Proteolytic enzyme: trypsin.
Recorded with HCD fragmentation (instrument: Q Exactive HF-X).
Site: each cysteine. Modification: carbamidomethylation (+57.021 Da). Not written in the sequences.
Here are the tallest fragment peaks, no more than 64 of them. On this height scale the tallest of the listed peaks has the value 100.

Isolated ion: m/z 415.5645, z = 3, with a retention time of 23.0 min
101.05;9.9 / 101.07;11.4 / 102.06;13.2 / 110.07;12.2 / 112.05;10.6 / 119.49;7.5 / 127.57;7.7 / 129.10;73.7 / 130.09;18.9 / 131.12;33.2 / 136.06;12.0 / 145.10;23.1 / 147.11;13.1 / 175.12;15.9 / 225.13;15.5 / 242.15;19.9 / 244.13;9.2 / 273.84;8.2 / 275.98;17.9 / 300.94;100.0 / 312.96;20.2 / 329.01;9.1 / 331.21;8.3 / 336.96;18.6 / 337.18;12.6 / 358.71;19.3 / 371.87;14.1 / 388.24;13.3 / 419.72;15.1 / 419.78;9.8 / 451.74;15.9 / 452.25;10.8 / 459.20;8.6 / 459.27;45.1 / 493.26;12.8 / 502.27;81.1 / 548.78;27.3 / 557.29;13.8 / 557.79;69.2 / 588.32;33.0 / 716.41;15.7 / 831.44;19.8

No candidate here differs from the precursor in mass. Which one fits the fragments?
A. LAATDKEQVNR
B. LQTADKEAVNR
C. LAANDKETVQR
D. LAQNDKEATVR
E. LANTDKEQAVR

Answer: B

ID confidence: confident, 99%
Explained peaks:
m/z 175.12: y1 +R
m/z 388.24: y3 +VN
m/z 459.27: y4 +A
m/z 588.32: y5 +E
m/z 716.41: y6 +K
m/z 358.71: y6^2
m/z 831.44: y7 +D
m/z 451.74: y8^2 +A
m/z 502.27: y9^2 +T
m/z 242.15: b2 +LQ
m/z 493.26: y9-H2O^2
m/z 557.29: y10-H2O^2
m/z 557.79: y10-NH3^2
m/z 225.13: b2-NH3
m/z 244.13: int. DK
m/z 101.07: Q immonium
m/z 102.06: E immonium